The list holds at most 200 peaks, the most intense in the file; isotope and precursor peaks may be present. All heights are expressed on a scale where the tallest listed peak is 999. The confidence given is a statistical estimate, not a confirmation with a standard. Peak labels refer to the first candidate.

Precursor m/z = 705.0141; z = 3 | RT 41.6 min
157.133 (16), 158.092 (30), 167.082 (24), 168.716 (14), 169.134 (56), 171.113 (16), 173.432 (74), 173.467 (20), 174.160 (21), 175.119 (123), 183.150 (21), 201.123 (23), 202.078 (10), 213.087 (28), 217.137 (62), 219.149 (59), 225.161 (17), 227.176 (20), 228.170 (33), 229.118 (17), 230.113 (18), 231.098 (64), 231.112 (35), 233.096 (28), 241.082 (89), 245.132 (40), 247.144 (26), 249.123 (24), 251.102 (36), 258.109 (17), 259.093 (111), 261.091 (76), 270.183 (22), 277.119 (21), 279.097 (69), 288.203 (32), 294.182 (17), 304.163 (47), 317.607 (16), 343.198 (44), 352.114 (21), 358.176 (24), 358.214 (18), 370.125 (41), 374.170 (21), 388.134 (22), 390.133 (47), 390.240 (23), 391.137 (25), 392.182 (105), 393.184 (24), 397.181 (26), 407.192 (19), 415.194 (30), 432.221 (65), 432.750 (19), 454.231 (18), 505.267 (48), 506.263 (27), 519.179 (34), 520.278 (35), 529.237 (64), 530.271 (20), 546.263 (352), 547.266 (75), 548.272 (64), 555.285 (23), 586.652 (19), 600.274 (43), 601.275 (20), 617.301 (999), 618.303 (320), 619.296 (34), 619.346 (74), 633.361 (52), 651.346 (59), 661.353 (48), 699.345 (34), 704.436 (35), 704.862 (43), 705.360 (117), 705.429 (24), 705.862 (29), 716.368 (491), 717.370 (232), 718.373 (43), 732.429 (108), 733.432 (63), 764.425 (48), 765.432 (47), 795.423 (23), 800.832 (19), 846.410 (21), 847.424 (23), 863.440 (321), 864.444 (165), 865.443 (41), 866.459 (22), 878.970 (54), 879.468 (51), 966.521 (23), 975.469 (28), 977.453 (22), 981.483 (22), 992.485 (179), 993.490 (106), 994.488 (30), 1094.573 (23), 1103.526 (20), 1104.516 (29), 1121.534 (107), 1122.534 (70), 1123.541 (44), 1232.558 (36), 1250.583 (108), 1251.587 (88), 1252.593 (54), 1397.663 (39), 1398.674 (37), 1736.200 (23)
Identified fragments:
m/z 175.119: y_1
m/z 304.163: y_2
m/z 432.221: y_3
m/z 546.263: y_4
m/z 617.301: y_5
m/z 716.368: y_6
m/z 863.440: y_7
m/z 992.485: y_8
m/z 228.170: b_2
m/z 343.198: b_3
m/z 506.263: b_4
m/z 619.346: b_5
m/z 732.429: b_6
m/z 1250.583: b_10
m/z 1397.663: b_11
m/z 699.345: b_11²⁺
m/z 158.092: y_1-NH3
m/z 415.194: y_3-NH3
m/z 529.237: y_4-NH3
m/z 600.274: y_5-NH3
m/z 846.410: y_7-NH3
m/z 1232.558: y_10-H2O
m/z 1104.516: b_9-NH3
m/z 704.436: a_6
m/z 171.113: internal VA
m/z 217.137: internal LM-CO
m/z 219.149: internal FV-CO
m/z 227.176: internal LL
m/z 230.113: internal QE-CO
m/z 231.098: internal EE-CO
m/z 233.096: internal ME-CO
m/z 241.082: internal EE-H2O
m/z 245.132: internal LM
m/z 247.144: internal FV
m/z 249.123: internal EF-CO
m/z 251.102: internal DY-CO
m/z 258.109: internal QE
m/z 259.093: internal EE
m/z 261.091: internal ME
m/z 277.119: internal EF
m/z 279.097: internal DY
m/z 358.214: internal LLM
m/z 370.125: internal EEE-H2O
m/z 388.134: internal EEE
m/z 390.133: internal MEE
m/z 390.240: internal YLL
m/z 392.182: internal DYL
m/z 407.192: internal KDY
m/z 505.267: internal DYLL
m/z 519.179: internal MEEE
m/z 520.278: internal KDYL
m/z 391.137: internal MEE M+1
m/z 393.184: internal DYL M+1
m/z 547.266: y_4 M+1
m/z 601.275: y_5-NH3 M+1
m/z 618.303: y_5 M+1
m/z 717.370: y_6 M+1
m/z 718.373: y_6 M+2
m/z 733.432: b_6 M+1
m/z 864.444: y_7 M+1
m/z 865.443: y_7 M+2
m/z 993.490: y_8 M+1
m/z 994.488: y_8 M+2
m/z 1251.587: b_10 M+1
m/z 1252.593: b_10 M+2
m/z 1398.674: b_11 M+1
Putative peptide: VKDYLLMEEEFVANQER
Conf.: 99%
Modified residues: none; Formula: C93H145N23O31S; Error: +0.3 ppm; Bond coverage: 13 of 16; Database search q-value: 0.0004; Residues the ladder does not order: V1-K2, M7-E9

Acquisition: Protease: trypsin. MS2 spectra: HCD, acquired on Orbitrap Fusion.